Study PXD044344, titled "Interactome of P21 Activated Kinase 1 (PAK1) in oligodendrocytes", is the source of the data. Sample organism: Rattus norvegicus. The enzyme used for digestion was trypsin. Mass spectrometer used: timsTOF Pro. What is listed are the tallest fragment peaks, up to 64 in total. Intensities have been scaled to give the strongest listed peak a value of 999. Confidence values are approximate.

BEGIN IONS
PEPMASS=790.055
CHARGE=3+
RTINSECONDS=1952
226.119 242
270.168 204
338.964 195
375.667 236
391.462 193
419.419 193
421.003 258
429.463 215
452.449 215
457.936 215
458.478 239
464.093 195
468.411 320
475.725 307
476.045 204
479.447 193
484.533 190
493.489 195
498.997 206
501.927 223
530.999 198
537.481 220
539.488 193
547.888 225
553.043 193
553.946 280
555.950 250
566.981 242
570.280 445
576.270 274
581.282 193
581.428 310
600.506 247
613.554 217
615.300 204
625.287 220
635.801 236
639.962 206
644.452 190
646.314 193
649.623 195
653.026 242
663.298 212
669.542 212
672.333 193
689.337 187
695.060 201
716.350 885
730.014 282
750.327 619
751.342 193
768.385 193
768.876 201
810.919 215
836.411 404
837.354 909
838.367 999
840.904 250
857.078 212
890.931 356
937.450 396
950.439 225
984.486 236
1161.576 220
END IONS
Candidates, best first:
1. GVSASSVTFTPSSPLLSSSQEGSR [90%]
Calculated monoisotopic mass: 2367.1554 Da; Intensity explained: 34%; Cleavages seen: 9 of 23; Protein match: ARF GTPase-activating protein GIT1 (Git1, Q9Z272); Residues: 568-591; Organism: Rattus norvegicus; Precursor neutral mass: 2367.143 Da; Residues the ladder does not order: G1-V7, P11-L15, Q20-R24
Fragment matches:
837.354 → y(8)+
716.350 → y(14)++
750.327 → y(7)+
570.280 → b(7)-H2O+
836.411 → b(9)+
937.450 → b(10)+
890.931 → y(17)++
475.725 → y(9)++
576.270 → y(5)+
226.119 → b(3)-H2O+
375.667 → y(7)++
950.439 → y(9)+
663.298 → y(6)+
615.300 → y(12)-H2O++
689.337 → b(8)+